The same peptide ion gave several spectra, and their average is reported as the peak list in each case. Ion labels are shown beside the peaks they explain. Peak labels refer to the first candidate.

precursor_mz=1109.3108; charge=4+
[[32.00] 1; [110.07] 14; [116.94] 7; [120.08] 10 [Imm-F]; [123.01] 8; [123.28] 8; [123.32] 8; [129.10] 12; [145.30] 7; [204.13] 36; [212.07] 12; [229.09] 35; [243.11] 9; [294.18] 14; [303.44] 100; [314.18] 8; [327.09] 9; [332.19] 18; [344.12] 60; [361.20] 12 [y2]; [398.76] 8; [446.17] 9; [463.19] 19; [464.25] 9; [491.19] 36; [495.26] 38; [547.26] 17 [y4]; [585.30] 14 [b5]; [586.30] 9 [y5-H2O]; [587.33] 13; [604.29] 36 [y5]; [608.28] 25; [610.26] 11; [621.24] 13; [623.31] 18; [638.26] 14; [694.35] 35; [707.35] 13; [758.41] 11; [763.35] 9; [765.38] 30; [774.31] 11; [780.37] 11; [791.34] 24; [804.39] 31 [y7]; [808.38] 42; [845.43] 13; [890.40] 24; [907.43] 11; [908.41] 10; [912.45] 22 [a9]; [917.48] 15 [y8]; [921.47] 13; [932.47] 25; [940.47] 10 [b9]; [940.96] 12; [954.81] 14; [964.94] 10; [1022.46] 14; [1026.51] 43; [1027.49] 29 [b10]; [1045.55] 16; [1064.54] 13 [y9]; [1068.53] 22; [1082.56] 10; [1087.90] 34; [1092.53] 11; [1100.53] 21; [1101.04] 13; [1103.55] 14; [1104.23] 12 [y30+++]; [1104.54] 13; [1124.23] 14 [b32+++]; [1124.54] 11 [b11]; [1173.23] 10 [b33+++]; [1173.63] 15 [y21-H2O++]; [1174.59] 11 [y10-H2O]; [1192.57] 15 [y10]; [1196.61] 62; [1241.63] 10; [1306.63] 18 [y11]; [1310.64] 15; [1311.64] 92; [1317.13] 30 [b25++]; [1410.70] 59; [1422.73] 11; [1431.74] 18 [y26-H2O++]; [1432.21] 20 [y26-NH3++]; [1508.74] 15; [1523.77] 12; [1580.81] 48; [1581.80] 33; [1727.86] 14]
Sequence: VENKNPGNSSPITSESNTVDGKYTLPLTAINQFLTVGGEWR
Confidence: 0.90
Other contenders: none close
PTMs: none
Theoretical neutral mass: 4433.2139 Da
Matched intensity: 21%
Source protein: Colicin I receptor (cirA, P17315)
Species: Escherichia coli
Order not fixed by the main ion series: V1-N5, P6-S9, I12-L25, P26-I30, T35-V36, G38-E39, W40-R41

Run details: Sample origin: Escherichia coli. Fragmentation by HCD.